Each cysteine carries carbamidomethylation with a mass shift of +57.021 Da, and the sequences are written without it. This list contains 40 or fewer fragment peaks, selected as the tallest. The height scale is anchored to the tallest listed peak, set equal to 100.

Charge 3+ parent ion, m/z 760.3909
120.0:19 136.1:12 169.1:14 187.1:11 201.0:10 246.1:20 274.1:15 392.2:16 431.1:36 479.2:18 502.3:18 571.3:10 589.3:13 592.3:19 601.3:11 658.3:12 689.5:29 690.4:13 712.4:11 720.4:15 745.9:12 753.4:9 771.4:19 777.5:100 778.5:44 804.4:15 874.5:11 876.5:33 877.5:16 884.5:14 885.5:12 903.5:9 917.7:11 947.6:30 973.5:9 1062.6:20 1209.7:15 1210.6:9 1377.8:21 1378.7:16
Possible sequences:
* SWTDVSLLPAFDAVGQLSSGTK - 99%
Modifications: none
Formula: C102H159N25O34
Theoretical neutral mass: 2278.1481 Da
Intensity explained: 72%
Backbone bonds with an ion: 13 of 21
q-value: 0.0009
Protein: 2'-5'-oligoadenylate synthase 3 (OAS3, Q9Y6K5)
Position in protein: 539-560
Organism: Homo sapiens
Observed mass: 2278.151 Da
Explained peaks: 392.2 y4, 479.2 y5, 592.3 y6, 720.4 y7, 777.5 y8, 876.5 y9, 947.6 y10, 1062.6 y11, 1209.7 y12, 1377.8 y14, 689.5 y14++, 745.9 y15++, 274.1 b2, 589.3 b5, 571.3 b5-H2O, 658.3 b6-H2O, 884.5 b8-H2O, 246.1 a2, 771.4 b7-H2O or b15-H2O++, 120.0 imm F, 778.5 y8 isotope, 877.5 y9 isotope, 1210.6 y12 isotope, 1378.7 y14 isotope

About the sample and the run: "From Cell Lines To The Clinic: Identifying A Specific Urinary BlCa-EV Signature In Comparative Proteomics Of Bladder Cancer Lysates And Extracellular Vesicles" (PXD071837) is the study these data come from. The sample comes from Homo sapiens. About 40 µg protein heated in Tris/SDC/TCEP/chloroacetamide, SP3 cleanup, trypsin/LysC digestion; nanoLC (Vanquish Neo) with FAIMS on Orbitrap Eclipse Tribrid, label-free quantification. The digesting enzyme was trypsin. MS2 spectra: HCD, acquired on Orbitrap Eclipse. Fragment m/z values are accurate only to about 0.5.